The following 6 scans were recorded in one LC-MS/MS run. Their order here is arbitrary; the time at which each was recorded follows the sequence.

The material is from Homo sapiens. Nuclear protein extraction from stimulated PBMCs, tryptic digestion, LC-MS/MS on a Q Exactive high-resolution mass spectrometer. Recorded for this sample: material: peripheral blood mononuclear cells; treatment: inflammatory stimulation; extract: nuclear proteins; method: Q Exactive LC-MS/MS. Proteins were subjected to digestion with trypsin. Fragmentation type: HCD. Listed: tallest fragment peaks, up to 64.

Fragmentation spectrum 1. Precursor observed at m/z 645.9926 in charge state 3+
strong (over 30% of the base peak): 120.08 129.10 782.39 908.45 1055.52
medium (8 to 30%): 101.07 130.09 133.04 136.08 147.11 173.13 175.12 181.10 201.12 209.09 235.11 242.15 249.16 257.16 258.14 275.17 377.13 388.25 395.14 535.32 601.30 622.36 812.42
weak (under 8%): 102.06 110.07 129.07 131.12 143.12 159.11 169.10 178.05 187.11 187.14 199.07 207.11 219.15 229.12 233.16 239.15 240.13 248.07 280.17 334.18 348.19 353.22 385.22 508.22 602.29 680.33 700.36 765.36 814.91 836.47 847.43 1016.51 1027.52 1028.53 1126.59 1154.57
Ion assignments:
  147.11 y1 +K
  275.17 y2 +Q
  388.25 y3 +L
  535.32 y4 +F
  622.36 y5 +S
  782.39 y6 +C(cam)
  1028.53 y8 +FV
  814.91 y13 2+
  209.09 b2 +(pyro)-QP
  680.33 b6
  908.45 b8 +LD
  1055.52 b9 +F
  129.10 y1-H2O
  130.09 y1-NH3
  257.16 y2-H2O
  258.14 y2-NH3
  765.36 y6-NH3
  181.10 a2
  280.17 a3
  1027.52 a9
  159.11 int. VS-CO
  169.10 int. VS-H2O
  187.11 int. VS
  201.12 int. LD-CO
  207.11 int. SF-CO
  229.12 int. LD
  235.11 int. SF
  242.15 int. LQ
  248.07 int. C(cam)S
  348.19 int. SFL
  377.13 int. C(cam)SF-H2O
  385.22 int. RLD
  395.14 int. C(cam)SF
  508.22 int. C(cam)SFL
  101.07 imm Q
  102.06 imm E
  120.08 imm F
  133.04 imm C(cam)
Call: (pyro)-QPVSERLDFVC(cam)SFLQK (confidence 0.99)
RT: 211.7 min

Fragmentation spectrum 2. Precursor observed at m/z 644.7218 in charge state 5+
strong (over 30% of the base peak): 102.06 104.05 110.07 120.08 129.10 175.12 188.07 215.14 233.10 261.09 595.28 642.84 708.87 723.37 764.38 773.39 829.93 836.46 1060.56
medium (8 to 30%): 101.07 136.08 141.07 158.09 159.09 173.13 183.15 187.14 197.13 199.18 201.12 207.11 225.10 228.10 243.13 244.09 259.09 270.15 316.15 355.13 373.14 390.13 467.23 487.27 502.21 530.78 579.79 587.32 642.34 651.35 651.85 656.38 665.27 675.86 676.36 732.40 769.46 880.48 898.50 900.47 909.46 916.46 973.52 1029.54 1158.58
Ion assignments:
  175.12 y1 +R
  467.23 y3 +YE
  595.28 y4 +Q
  723.37 y5 +K
  836.46 y6 +L
  973.52 y7 +H
  487.27 y7 2+
  1060.56 y8 +S
  530.78 y8 2+
  587.32 y9 2+ +L
  651.35 y10 2+ +Q
  708.87 y11 2+ +D
  773.39 y12 2+ +E
  829.93 y13 2+ +L
  261.09 b2 +ME
  390.13 b3 +E
  916.46 b8
  1029.54 b9 +I
  1158.58 b10 +E
  579.79 b10 2+
  158.09 y1-NH3
  642.34 y10-H2O 2+
  642.84 y10-NH3 2+
  764.38 y12-H2O 2+
  233.10 a2
  173.13 int. IS-CO
  187.14 int. TL-CO
  197.13 int. TL-H2O
  201.12 int. IS
  215.14 int. TL
  225.10 int. SH
  243.13 int. EI
  244.09 int. DQ
  259.09 int. EE
  355.13 int. EDQ-H2O
  373.14 int. EDQ
  101.07 imm Q
  102.06 imm E
  104.05 imm M
  110.07 imm H
  136.08 imm Y
  651.85 y10 2+ M+1
Call: MEEIGRISIEMNGTLEDQLSHLKQYER (confidence 0.99)
RT: 177.6 min

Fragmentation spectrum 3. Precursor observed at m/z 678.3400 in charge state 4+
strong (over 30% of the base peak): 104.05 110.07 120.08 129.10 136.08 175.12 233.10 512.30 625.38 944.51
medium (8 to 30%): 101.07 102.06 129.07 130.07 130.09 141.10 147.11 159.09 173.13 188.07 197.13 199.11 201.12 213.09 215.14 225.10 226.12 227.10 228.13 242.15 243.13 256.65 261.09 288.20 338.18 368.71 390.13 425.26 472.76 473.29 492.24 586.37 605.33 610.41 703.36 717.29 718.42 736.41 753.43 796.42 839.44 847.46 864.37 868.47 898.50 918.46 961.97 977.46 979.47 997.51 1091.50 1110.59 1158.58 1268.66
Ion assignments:
  175.12 y1 +R
  288.20 y2 +L
  425.26 y3 +H
  512.30 y4 +S
  256.65 y4 2+
  625.38 y5 +L
  753.43 y6 +Q
  868.47 y7 +D
  997.51 y8 +E
  1110.59 y9 +L
  1268.66 y11 +GT
  703.36 y12 2+ +H
  261.09 b2 +ME
  390.13 b3 +E
  1158.58 b10
  736.41 y6-NH3
  368.71 y6-NH3 2+
  1091.50 b19-NH3 2+
  233.10 a2
  173.13 int. IS-CO
  197.13 int. TL-H2O
  201.12 int. IS
  215.14 int. TL
  225.10 int. SH
  242.15 int. QL
  243.13 int. EI
  338.18 int. LSH
  101.07 imm Q
  102.06 imm E
  104.05 imm M
  110.07 imm H
Call: MEEIGRISIEM(ox)HGTLEDQLSHLR (confidence 0.99)
RT: 124.5 min

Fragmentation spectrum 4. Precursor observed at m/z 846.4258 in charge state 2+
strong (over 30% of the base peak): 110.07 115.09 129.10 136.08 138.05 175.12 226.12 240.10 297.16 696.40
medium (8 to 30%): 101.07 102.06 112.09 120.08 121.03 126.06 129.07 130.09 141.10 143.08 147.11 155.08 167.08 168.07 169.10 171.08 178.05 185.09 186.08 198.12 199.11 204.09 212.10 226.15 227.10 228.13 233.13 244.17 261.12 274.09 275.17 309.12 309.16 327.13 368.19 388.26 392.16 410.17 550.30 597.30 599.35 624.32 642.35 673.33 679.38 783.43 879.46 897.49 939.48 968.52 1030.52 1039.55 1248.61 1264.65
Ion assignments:
  147.11 y1 +K
  275.17 y3 +GA
  388.26 y4 +L
  599.35 y6 +PN
  696.40 y7 +P
  783.43 y8 +S
  897.49 y9 +N
  968.52 y10 +A
  1039.55 y11 +A
  1264.65 y13 +PQ
  240.10 b2 +(pyro)-QQ
  327.13 b3 +S
  129.10 y1-H2O
  130.09 y1-NH3
  679.38 y7-NH3
  879.46 y9-H2O
  624.32 y13-NH3 2+
  309.12 b3-H2O
  410.17 b4-H2O
  212.10 a2
  297.16 int. PQA
  309.16 int. PPN
  368.19 int. PQAA
  550.30 int. PPNLGA
  101.07 imm Q
Call: (pyro)-QQSTPQAANSPPNLGAK (confidence 0.90)
RT: 48.8 min

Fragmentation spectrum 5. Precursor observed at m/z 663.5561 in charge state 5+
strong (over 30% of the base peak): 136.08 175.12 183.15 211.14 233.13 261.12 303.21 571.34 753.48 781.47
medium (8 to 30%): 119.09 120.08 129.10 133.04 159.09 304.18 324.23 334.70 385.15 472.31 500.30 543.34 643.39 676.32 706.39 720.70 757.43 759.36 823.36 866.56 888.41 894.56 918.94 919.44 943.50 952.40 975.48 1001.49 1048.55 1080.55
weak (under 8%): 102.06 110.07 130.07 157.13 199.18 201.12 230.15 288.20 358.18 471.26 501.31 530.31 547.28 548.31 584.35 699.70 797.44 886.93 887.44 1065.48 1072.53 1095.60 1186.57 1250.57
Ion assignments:
  175.12 y1 +R
  303.21 y2 +K
  547.28 y4 +ED
  676.32 y5 +E
  823.36 y6 +M(ox)
  952.40 y7 +E
  1065.48 y8 +I
  1250.57 y10 +NA
  918.94 y15 2+
  975.48 y16 2+ +I
  1080.55 y18 2+ +PL
  720.70 y18 3+
  304.18 b2 +RF
  500.30 b4 +PV
  571.34 b5 +A
  334.70 b6 2+ +P
  781.47 b7 +L
  894.56 b8 +I
  759.36 y6-CH4SO
  888.41 y7-CH4SO
  1001.49 y8-CH4SO
  1072.53 y9-CH4SO
  1186.57 y10-CH4SO
  886.93 y15-CH4SO 2+
  1048.55 y18-CH4SO 2+
  543.34 a5
  753.48 a7
  866.56 a8
  183.15 int. PL-CO
  211.14 int. PL
  230.15 int. TK
  233.13 int. PY-CO
  261.12 int. PY
  324.23 int. PLI
  358.18 int. PYP
  471.26 int. IPYP
  584.35 int. PLIPY
  102.06 imm E
  120.08 imm F
  136.08 imm Y
  887.44 y15-CH4SO 2+ M+1
  919.44 y15 2+ M+1
Call: RFPVAPLIPYPLITKEDINAIEM(ox)EEDKR (confidence 0.99)
RT: 187.6 min

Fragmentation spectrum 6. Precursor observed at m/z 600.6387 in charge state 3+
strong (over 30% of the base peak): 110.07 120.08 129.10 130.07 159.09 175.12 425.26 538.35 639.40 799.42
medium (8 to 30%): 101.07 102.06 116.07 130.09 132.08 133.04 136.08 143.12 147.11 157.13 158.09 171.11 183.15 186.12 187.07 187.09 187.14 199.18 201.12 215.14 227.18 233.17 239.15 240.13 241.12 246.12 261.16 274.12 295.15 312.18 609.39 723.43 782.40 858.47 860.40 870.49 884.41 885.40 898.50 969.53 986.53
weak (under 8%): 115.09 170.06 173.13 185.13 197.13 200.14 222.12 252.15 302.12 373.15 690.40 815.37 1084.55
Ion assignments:
  175.12 y1 +R
  312.18 y2 +H
  425.26 y3 +I
  538.35 y4 +L
  639.40 y5 +T
  799.42 y6 +C(cam)
  898.50 y7 +V
  969.53 y8 +A
  1084.55 y9 +D
  158.09 y1-NH3
  295.15 y2-NH3
  261.16 y4-NH3 2+
  782.40 y6-NH3
  239.15 b2-H2O
  240.13 b2-NH3
  884.41 b7-H2O
  885.40 b7-NH3
  101.07 a1
  143.12 int. AV-CO
  171.11 int. AV
  187.07 int. DA
  187.14 int. TL-CO
  197.13 int. TL-H2O
  199.18 int. LI-CO
  215.14 int. TL
  227.18 int. LI
  246.12 int. SW-CO
  274.12 int. SW
  302.12 int. WD
  373.15 int. WDA
  110.07 imm H
  133.04 imm C(cam)
  159.09 imm W
Call: QKSWWDAVC(cam)TLIHR (confidence 0.99)
RT: 173.7 min